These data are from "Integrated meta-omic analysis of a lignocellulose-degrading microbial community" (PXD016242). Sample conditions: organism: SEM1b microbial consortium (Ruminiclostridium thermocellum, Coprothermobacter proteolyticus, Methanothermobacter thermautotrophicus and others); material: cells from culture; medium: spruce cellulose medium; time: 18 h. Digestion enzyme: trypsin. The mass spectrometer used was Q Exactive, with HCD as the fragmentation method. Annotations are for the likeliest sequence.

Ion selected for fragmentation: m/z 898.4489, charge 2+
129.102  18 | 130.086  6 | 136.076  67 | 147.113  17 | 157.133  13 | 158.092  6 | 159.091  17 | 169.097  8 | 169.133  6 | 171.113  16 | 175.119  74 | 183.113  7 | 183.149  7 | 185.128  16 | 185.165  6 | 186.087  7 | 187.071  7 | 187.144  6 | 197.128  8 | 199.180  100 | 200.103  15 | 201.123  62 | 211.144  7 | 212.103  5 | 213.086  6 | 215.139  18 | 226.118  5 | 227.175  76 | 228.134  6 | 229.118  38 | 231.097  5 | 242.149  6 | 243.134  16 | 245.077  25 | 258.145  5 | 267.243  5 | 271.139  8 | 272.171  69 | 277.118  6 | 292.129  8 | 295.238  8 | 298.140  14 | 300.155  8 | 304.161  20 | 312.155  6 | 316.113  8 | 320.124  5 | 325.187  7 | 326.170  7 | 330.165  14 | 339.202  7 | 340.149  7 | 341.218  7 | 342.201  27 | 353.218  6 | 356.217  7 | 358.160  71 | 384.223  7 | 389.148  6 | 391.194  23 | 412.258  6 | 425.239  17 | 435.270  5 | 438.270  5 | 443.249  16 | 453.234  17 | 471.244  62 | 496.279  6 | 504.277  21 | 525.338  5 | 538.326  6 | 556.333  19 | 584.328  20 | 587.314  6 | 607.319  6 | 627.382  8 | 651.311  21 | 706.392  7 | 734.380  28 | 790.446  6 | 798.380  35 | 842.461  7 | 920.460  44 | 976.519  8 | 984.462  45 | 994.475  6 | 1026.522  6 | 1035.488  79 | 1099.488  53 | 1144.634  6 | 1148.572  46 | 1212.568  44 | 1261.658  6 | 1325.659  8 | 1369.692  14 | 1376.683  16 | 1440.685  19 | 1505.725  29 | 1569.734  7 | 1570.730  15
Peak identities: 158.09 y1-NH3+; 159.09 immonium W; 175.12 y1+; 199.18 a2+; 227.18 b2+; 304.16 y2+; 312.16 internal LSE-H2O; 330.17 internal LSE; 340.15 internal LED-H2O; 342.20 internal DLL; 356.22 b3+; 358.16 internal LED; 391.19 y3+; 443.25 a4+; 453.23 b4-H2O+; 471.24 b4+; 504.28 y4+; 556.33 a5+; 584.33 b5+; 587.31 y5-CH4SO+; 651.31 y5+; 734.38 y6-CH4SO+; 798.38 y6+; 920.46 y7-CH4SO+; 984.46 y7+; 1035.49 y8-CH4SO+; 1099.49 y8+; 1148.57 y9-CH4SO+; 1212.57 y9+; 1261.66 y10-CH4SO+; 1325.66 y10+; 1376.68 y11-CH4SO+; 1440.69 y11+; 1505.73 y12-CH4SO+; 1569.73 y12+
Candidates, best first:
  LLEDLLDWFM[+15.9949]LSER, confident
Theoretical neutral mass: 1794.8862 Da; Stretches of unproven order: none